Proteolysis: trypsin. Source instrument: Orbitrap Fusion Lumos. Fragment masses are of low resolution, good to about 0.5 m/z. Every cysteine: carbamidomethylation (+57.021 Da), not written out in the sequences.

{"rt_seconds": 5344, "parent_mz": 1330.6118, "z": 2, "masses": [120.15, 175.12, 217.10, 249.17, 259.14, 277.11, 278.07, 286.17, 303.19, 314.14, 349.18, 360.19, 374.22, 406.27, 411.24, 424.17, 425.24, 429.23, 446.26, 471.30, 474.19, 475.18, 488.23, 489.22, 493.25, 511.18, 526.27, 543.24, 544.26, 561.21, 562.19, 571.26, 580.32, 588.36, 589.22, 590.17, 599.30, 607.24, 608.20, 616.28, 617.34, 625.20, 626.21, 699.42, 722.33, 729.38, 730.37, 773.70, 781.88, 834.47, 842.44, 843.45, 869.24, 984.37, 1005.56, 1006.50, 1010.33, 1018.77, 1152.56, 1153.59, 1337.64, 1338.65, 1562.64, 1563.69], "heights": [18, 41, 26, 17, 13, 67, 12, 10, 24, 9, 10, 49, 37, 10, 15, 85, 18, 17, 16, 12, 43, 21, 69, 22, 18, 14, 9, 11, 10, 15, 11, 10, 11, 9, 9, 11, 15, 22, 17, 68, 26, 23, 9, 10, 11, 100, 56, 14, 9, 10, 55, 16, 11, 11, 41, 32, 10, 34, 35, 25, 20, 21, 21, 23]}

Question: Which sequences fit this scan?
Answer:
1) M[+15.9949]EFSNPFDNPQGQFYILQNAQR, 99%

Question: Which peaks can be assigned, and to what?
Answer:
F immonium 120.15
y1 175.12
a2 249.17
b2-H2O 259.14
b2 277.11
y2-NH3 286.17
y2 303.19
y3 374.22
b3-H2O 406.27
b3 424.17
b3+i 425.24
y4-NH3 471.30
y4 488.23
y4+i 489.22
b4-H2O 493.25
b4 511.18
y5-NH3 599.30
b5-H2O 607.24
y5 616.28
y5+i 617.34
b5 625.20
b5+i 626.21
b6 722.33
y6 729.38
y6+i 730.37
y13^2 781.88
y7 842.44
y7+i 843.45
b7 869.24
b8 984.37
y8 1005.56
y8+i 1006.50
y17^2 1018.77
y9 1152.56
y9+i 1153.59
y11 1337.64
y11+i 1338.65

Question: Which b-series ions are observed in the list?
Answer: b2, b3, b4, b5, b6, b7 and b8.

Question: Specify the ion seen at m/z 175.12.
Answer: m/z 175.12 is y1: the last residue (R), charge 1+.